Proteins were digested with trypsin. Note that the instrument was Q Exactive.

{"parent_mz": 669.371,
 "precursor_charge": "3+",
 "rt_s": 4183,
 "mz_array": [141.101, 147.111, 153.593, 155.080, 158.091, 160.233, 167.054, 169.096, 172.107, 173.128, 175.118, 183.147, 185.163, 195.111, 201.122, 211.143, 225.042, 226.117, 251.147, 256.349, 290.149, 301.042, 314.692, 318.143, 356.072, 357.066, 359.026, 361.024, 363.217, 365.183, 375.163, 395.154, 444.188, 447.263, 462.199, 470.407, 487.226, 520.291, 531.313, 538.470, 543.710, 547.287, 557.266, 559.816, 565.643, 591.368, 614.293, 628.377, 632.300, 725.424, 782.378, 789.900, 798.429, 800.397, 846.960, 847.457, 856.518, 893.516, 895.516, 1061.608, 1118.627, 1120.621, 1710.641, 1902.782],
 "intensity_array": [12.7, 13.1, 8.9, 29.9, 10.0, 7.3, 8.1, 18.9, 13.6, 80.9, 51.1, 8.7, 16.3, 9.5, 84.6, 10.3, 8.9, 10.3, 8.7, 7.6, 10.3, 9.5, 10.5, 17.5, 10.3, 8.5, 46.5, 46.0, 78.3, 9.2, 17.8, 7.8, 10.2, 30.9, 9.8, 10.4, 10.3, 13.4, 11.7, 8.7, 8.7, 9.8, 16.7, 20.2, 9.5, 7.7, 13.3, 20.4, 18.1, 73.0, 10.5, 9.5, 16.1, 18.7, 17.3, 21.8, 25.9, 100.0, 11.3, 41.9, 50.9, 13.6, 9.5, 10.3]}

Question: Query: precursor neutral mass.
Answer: Multiplying (m/z − 1.00728) by 3 gives a neutral mass of 2005.091 Da.

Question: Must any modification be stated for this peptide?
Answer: No, there is none to report.

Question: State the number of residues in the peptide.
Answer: A total of 20 residues.

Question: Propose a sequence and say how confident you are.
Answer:
#1 SLIPGYGSLGPAPAPPKIDR, confident, 99%

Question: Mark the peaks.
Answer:
141.10 int. PA-CO
155.08 int. PG
158.09 y1-NH3
169.10 int. PA
173.13 a2
175.12 y1
183.15 int. IP-CO
195.11 int. PP
201.12 b2
211.14 int. IP
226.12 int. GPA
290.15 y2
314.69 y5++
318.14 int. PGY
363.22 y6++
375.16 int. PGYG
447.26 y8++
462.20 int. PGYGS
531.31 y10++
559.82 y11++
628.38 y5
725.42 y6
798.43 y16++
846.96 y17++
847.46 y17++ M+1
893.52 y8
1061.61 y10
1118.63 y11